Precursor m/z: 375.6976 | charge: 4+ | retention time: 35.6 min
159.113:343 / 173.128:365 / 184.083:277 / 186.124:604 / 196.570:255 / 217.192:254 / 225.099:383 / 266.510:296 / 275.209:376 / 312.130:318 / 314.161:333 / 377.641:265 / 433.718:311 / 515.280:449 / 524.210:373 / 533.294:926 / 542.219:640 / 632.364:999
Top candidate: SSHETLNVVEEKK [fairly confident]
Molecular formula: C63H106N18O24 | Monoisotopic mass: 1498.7627 Da | Mass error: -1.0 ppm | Bond coverage: 5 of 12 | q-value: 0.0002 | From protein: Band 4.1-like protein 2 (Epb41l2, O70318) | Species: Mus musculus
Interpreted peaks: int SH = 225.099; y2 = 275.209; b3 = 312.130; y4-18 = 515.280; b5-18 = 524.210; y4 = 533.294; b5 = 542.219; y5 = 632.364

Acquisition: Source species: Mus musculus. Proteolytic enzyme: trypsin. Mass spectrometer Orbitrap Exploris 480, fragmentation HCD.